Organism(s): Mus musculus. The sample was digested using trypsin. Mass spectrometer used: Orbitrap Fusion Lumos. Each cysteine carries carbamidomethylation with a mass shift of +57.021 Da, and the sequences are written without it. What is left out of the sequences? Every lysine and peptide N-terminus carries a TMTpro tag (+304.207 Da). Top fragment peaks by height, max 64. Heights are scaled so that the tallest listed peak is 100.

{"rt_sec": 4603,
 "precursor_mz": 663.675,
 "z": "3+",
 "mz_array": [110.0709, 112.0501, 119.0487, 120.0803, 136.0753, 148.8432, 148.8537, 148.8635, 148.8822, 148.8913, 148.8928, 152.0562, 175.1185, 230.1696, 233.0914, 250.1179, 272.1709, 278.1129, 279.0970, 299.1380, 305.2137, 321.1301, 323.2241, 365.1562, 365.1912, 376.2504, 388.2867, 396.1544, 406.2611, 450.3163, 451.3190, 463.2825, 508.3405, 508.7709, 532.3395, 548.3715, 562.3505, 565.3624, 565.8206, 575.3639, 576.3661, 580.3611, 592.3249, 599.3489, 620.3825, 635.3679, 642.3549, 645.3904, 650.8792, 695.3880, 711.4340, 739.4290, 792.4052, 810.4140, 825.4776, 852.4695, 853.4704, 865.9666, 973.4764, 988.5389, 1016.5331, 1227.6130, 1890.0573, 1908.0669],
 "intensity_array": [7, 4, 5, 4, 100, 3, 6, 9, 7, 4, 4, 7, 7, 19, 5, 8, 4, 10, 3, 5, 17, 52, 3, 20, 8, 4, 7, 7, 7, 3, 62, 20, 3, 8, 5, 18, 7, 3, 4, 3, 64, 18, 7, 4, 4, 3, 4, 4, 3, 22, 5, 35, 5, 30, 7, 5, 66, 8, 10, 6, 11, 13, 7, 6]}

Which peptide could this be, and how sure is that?
TGLYNYYDDEK [very strong]

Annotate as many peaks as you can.
136.0753  imm(Y)
853.4704  b5
576.3661  b3
451.3190  y1
739.4290  b4
810.4140  y4
695.3880  y3
463.2825  b2
580.3611  y2
548.3715  a3
305.2137  intact tag
1016.5331  b6
278.1129  internal-YN
973.4764  y5
250.1179  internal-YN-CO
562.3505  y2-H2O
406.2611  b1
825.4776  a5
988.5389  a6
792.4052  y4-H2O
711.4340  a4
279.0970  internal-YD